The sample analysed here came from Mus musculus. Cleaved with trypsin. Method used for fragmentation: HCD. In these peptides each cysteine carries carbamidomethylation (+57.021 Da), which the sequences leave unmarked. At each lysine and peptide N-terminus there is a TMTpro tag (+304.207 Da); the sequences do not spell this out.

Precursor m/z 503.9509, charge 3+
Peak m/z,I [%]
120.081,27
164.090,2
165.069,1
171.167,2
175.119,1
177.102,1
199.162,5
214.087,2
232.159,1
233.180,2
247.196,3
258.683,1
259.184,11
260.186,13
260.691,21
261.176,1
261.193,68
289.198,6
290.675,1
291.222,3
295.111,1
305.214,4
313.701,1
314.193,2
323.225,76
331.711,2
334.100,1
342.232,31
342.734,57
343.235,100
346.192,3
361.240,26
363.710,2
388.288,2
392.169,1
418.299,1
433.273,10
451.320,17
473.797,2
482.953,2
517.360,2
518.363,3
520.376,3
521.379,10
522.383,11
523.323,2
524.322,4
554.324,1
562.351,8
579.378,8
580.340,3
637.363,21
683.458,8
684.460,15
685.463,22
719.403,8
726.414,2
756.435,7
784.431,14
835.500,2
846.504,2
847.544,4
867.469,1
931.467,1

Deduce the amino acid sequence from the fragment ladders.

The neutral mass is 1508.831 Da for the 3+ precursor at m/z 503.9509.

Reading the y ions from the C-terminus, with water plus a proton (19.018) as the start:
y1 451.320: +432.302 = K(+304.21)
y2 579.378: +128.058 = Q
y3 726.414: +147.036 = M(+15.99)
What remains between the final y ion and the whole peptide (MH+)? 783.42 = a gap that this step does not resolve

b-ion series, N-terminus onward, starting at 1.007 (a proton):
b1 433.273: +432.266 = Q with the terminal +304.21
b2 580.340: +147.067 = F
b3 637.363: +57.023 = G
b4 784.431: +147.068 = F
b5 931.467: +147.036 = M(+15.99)
From the last b ion up to MH+ less water: 560.36 = a gap, perhaps K(+304.21) + Q

The matched peptide is QFGFM(ox)QK, calculated mass 1508.831 Da.

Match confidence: very high, 99%
Peak annotations: 120.081 = immonium F; 305.214 = intact tag; 331.711 = y3-CH4SO^2; 363.710 = y3^2; 433.273 = b1; 451.320 = y1; 562.351 = y2-NH3; 579.378 = y2; 580.340 = b2; 637.363 = b3; 726.414 = y3; 756.435 = a4; 784.431 = b4; 867.469 = b5-CH4SO; 931.467 = b5